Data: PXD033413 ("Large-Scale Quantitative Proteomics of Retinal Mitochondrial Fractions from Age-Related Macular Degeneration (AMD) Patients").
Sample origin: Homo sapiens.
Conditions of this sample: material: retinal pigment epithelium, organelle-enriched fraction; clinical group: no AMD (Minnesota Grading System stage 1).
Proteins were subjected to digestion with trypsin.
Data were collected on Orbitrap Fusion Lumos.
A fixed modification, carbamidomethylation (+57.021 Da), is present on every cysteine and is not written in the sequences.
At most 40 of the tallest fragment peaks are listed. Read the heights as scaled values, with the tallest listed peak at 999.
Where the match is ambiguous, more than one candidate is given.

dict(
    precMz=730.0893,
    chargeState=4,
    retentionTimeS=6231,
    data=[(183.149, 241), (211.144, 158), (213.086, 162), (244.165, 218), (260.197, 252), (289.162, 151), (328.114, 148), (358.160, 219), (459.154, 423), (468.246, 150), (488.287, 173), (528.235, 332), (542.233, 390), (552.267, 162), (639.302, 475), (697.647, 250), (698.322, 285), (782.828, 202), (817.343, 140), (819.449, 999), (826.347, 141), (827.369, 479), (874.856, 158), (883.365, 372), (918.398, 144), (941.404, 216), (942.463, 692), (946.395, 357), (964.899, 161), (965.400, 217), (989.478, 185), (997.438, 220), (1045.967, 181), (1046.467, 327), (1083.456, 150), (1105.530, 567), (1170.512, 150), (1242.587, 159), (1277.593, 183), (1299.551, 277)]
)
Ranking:
- VGHMSSVELDDELLDPDMDPPHPFPK, 0.90
Mods: none | Formula: C128H193N31O43S2 | Intensity explained: 37% | Bond coverage: 8 of 25 | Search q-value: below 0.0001 | Precursor neutral mass: 2916.328 Da | Residues the ladder does not order: V1-V7, L9-D11, L13-D15, P16-D19, P20-H22, P23-F24, P25-K26
Identified fragments: y7 (819.449), b8 (827.369), y11^2 (639.302), int DPDM (459.154), b7 (698.322), b12 (1299.551), int ELD (358.160), y2 (244.165), y11 (1277.593), y4 (488.287), b11 (1170.512), int DPD (328.114)